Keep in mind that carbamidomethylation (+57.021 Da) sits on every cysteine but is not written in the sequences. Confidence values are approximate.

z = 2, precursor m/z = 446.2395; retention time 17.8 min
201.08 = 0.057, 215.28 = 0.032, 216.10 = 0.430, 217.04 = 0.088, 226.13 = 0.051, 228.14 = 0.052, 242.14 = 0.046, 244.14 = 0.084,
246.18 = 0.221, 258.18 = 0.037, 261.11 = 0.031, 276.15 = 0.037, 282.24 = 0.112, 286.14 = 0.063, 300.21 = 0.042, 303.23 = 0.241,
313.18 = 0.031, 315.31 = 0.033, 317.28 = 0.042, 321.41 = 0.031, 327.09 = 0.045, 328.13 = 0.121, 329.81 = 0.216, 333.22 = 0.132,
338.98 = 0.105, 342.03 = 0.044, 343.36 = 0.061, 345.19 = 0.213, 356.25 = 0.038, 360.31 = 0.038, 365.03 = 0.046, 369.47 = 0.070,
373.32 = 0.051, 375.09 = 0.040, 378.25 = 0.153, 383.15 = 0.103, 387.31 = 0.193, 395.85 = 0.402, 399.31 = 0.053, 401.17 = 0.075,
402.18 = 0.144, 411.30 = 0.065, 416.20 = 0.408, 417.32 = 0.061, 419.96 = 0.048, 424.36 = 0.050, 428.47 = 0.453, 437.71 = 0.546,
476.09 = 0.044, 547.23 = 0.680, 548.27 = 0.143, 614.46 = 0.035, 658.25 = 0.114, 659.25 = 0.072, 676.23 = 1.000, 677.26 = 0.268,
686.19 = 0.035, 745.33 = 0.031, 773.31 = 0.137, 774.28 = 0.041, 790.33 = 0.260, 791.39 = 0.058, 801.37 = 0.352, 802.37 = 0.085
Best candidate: TNEMLKR - 0.99
Modifications: none; Molecular formula: C36H66N12O12S; Theoretical neutral mass: 890.4644 Da; Precursor mass error: +0.1 ppm; Share of listed intensity explained: 52%; From protein: Uncharacterized protein YceH (yceH, O34833); Protein's organism: Bacillus subtilis; Observed mass: 890.464 Da; Order taken from the database: K6-R7
Annotation: b2 (216.10); y2-NH3 (286.14); y2 (303.23); b3-H2O (327.09); b3-NH3 (328.13); b3 (345.19); y6 2+ (395.85); y3 (416.20); y3 isotope (417.32); b4 (476.09); y4 (547.23); y4 isotope (548.27); y5-H2O (658.25); y5 (676.23); y5 isotope (677.26); y6-NH3 (773.31); y6-NH3 isotope (774.28); y6 (790.33); y6 isotope (791.39)

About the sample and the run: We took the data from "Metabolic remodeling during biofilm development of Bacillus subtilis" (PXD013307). Source species: Bacillus subtilis subsp. subtilis NCIB 3610 = ATCC 6051 = DSM 10. Sample details: strain: NCIB 3610; material: pellicle biofilm cells; time: 28 h. The digestion used trypsin. The spectra were recorded with HCD fragmentation. Fragments were measured at unit resolution, so match them within 0.5 m/z.